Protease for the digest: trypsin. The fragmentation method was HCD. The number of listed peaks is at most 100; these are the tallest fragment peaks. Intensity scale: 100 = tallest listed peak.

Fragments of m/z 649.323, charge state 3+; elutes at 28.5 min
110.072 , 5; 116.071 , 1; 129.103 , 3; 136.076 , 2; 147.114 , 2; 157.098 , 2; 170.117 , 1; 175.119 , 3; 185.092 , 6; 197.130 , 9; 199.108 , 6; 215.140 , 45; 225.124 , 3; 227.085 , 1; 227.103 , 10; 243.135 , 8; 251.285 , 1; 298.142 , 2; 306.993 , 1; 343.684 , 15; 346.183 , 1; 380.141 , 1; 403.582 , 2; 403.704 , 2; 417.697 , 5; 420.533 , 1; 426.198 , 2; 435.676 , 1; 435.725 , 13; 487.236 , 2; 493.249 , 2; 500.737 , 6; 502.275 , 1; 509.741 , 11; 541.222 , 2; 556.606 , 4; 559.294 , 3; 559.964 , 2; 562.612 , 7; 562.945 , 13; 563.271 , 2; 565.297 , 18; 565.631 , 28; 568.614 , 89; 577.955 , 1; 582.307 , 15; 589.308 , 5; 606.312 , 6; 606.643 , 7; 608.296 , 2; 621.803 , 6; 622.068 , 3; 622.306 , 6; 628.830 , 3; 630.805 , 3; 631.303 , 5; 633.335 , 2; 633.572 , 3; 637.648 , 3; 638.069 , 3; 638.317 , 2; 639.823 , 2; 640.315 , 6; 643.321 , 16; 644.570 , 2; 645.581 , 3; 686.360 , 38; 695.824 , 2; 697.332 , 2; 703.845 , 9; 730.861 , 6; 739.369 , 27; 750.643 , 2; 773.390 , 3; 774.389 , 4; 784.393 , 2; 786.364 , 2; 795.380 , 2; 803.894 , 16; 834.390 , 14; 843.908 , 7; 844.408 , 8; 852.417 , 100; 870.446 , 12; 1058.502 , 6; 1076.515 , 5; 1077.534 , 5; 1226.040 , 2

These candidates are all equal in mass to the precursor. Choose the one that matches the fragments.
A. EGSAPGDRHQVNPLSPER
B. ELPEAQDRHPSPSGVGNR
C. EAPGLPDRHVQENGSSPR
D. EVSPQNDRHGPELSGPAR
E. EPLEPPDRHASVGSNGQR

Which one? B, ELPEAQDRHPSPSGVGNR. Matched b and y ions per candidate: 1 for A, 18 for B, 4 for C, 1 for D and 4 for E.

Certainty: 0.99
Annotated peaks: immonium H = 110.072 | GV-CO internal = 129.103 | GV internal = 157.098 | y(1) = 175.119 | PS internal = 185.092 | PE-CO internal = 199.108 | a(2) = 215.140 | b(2)-H2O = 225.124 | PE internal = 227.103 | b(2) = 243.135 | PEA internal = 298.142 | y(7) 2+ = 343.684 | y(3) = 346.183 | PEAQ internal = 426.198 | y(9) 2+ = 435.725 | y(5) = 502.275 | y(16) 3+ = 568.614 | y(11) 2+ = 582.307 | y(6) = 589.308 | y(17) 3+ = 606.312 | y(17) 3+ M+1 = 606.643 | b(11)-H2O 2+ = 621.803 | b(11)-H2O 2+ M+1 = 622.306 | b(11) 2+ = 630.805 | y(12)-NH3 2+ = 631.303 | y(12) 2+ = 639.823 | p-H2O 3+ = 643.321 | y(7) = 686.360 | PEAQDR internal = 697.332 | y(13) 2+ = 703.845 | y(14)-NH3 2+ = 730.861 | y(14) 2+ = 739.369 | y(8) = 773.390 | y(15)-NH3 2+ = 795.380 | y(15) 2+ = 803.894 | y(16)-NH3 2+ = 843.908 | y(16)-NH3 2+ M+1 = 844.408 | y(16) 2+ = 852.417 | y(9) = 870.446 | b(9)-H2O = 1058.502 | b(9) = 1076.515